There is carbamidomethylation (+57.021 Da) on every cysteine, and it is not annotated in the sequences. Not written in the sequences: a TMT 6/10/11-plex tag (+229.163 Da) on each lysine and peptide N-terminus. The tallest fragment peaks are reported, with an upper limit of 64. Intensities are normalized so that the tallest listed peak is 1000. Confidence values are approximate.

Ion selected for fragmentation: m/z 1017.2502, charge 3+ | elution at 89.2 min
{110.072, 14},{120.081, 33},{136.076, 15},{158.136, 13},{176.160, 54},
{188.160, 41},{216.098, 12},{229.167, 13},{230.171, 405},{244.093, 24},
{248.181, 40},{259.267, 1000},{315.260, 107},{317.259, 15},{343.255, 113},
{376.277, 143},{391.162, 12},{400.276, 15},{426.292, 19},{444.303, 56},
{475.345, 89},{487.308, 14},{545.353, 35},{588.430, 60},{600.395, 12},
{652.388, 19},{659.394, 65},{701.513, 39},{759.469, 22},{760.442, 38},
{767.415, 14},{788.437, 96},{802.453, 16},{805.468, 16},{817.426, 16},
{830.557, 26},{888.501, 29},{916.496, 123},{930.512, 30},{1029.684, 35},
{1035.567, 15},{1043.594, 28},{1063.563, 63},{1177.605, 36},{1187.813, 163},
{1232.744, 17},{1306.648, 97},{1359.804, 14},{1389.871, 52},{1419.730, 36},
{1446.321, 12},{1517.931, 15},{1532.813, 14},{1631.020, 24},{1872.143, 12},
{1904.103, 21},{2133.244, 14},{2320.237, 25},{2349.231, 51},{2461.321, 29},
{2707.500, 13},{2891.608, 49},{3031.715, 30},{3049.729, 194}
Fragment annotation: {"376.277": "y1", "475.345": "y2", "588.430": "y3", "701.513": "y4", "830.557": "y5", "1187.813": "y6", "1389.871": "y8", "1517.931": "y9", "759.469": "y9^2", "1631.020": "y10", "2707.500": "y19", "343.255": "b1", "444.303": "b2", "545.353": "b3", "659.394": "b4", "788.437": "b5", "916.496": "b6", "1063.563": "b7", "1177.605": "b8", "1306.648": "b9", "1419.730": "b10", "1532.813": "b11", "2349.231": "b16", "426.292": "b2-H2O", "315.260": "a1", "760.442": "a5", "888.501": "a6", "1035.567": "a7", "3049.729": "parent", "216.098": "int(TN)", "244.093": "int(NE)", "391.162": "int(FNE)", "487.308": "int(KE)", "600.395": "int(KEI)", "120.081": "imm F", "230.171": "cleaved tag"}
Peptide: ITTNEQFNELIQSDKEIIVK (secure, 99%)
Elemental formula: C128[13C]12H232N29[15N]3O42
Calculated monoisotopic mass: 3048.7316 Da
Share of listed intensity explained: 59%
Backbone bonds with an ion: 18 of 19
Protein match: Thioredoxin-like protein YdbP (ydbP, P96611)
Residues: 4-23
Species: Bacillus subtilis
Observed mass: 3048.729 Da
Order not fixed by the main ion series: S13-D14

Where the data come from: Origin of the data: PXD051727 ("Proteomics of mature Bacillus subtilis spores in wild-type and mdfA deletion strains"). The sample was obtained from Bacillus subtilis PY79. The sample: strain: PY79; material: mature spores; extract: high pH reversed-phase peptide fraction; fraction: 5. The peptides come from proteins digested with trypsin. MS/MS acquired on Orbitrap Fusion.